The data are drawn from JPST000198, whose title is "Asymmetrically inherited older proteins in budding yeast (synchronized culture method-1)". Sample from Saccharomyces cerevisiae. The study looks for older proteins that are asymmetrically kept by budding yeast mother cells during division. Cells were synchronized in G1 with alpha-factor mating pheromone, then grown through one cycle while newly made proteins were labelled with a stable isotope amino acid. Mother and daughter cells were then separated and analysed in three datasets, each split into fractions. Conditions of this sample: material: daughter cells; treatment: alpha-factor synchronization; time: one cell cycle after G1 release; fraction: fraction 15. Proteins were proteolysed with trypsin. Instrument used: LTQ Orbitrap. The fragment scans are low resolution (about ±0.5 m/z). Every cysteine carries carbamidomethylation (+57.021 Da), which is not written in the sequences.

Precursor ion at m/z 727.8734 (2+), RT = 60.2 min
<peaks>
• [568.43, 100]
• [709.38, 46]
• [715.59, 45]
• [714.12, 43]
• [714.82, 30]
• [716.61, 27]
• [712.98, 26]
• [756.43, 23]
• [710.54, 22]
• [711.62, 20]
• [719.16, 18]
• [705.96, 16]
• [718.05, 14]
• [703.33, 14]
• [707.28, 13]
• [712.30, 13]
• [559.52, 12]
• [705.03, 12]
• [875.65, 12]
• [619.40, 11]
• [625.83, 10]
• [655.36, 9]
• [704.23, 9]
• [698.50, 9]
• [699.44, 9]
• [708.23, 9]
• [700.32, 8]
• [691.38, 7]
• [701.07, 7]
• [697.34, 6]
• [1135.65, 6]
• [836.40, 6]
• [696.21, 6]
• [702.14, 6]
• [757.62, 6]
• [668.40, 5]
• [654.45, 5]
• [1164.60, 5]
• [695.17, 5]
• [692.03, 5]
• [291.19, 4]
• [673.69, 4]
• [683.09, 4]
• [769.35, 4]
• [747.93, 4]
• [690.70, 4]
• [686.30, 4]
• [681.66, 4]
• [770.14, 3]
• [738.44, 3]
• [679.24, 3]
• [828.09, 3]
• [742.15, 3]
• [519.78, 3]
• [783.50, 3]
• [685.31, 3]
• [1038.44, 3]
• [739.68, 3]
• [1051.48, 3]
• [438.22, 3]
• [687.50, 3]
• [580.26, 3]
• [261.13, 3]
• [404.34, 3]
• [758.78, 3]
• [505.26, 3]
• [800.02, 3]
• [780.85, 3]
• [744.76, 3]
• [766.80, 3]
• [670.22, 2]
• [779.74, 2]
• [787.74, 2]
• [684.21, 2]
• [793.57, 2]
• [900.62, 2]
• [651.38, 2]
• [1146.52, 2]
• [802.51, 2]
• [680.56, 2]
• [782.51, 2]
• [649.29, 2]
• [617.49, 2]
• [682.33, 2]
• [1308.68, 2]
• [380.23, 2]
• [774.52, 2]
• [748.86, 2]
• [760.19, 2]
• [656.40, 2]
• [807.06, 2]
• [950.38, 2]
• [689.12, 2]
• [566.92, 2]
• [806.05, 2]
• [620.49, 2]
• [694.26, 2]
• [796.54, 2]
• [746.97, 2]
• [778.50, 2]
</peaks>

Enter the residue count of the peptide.
13 residues in total.

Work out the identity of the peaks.
y8+ = 875.65, y9+ +Y = 1038.44, y10+ +P = 1135.65, y10++ = 568.43, y11++ +D = 625.83, b5+ = 580.26, y10-H2O++ = 559.52, p-H2O++ = 719.16

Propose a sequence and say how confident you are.
FGDPYLHNTIGSK(+6)
Confidence: 90%

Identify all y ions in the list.
y8, y9, y10 and y11.

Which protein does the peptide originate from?
Golgi to ER traffic protein 4 (GET4, Q12125), residues 131 to 143.